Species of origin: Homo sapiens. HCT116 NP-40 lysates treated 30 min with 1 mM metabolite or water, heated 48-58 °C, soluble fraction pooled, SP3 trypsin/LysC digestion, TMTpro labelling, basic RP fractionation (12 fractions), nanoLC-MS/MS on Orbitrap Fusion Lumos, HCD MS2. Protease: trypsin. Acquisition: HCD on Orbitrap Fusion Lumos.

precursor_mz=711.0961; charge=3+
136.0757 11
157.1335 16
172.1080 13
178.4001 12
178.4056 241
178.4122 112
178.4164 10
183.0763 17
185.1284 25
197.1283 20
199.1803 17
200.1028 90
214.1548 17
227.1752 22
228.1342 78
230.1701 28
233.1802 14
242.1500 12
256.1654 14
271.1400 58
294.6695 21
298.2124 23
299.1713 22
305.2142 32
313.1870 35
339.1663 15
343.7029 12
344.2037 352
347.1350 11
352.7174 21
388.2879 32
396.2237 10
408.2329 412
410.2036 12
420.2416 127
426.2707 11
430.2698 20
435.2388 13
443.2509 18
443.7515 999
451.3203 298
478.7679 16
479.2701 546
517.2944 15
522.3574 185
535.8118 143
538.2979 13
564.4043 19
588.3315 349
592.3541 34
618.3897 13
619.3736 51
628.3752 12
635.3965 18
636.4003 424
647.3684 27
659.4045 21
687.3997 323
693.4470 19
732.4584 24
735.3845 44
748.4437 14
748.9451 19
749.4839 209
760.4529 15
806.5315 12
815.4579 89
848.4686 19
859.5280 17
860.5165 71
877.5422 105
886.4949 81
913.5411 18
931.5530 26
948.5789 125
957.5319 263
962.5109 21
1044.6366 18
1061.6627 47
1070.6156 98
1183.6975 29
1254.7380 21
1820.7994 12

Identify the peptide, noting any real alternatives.
[TMTpro]-DPAVQAAILAQLNAK[TMTpro] (0.99)

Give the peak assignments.
157.1335: int. AI-CO
172.1080: int. QA-CO
185.1284: int. AI
199.1803: int. IL-CO
200.1028: int. QA
214.1548: int. QL-CO
227.1752: int. IL
228.1342: int. VQ
242.1500: int. QL
256.1654: int. AAI
271.1400: int. QAA
298.2124: int. AIL
299.1713: int. AVQ
305.2142: whole tag
313.1870: int. LAQ
396.2237: int. PAVQ
420.2416: b1
426.2707: int. ILAQ
451.3203: y1
517.2944: b2
522.3574: y2
538.2979: int. PAVQAA
588.3315: b3
618.3897: y3-H2O
619.3736: y3-NH3
636.4003: y3
659.4045: a4
687.3997: b4
732.4584: y4-NH3
749.4839: y4
815.4579: b5
860.5165: y5-NH3
877.5422: y5
886.4949: b6
931.5530: y6-NH3
948.5789: y6
957.5319: b7
1044.6366: y7-NH3
1061.6627: y7
1070.6156: b8
1183.6975: b9
1254.7380: b10

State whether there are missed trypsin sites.
Missed sites: 0.

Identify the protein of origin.
RNA polymerase-associated protein RTF1 homolog (RTF1, Q92541), residues 609 to 623.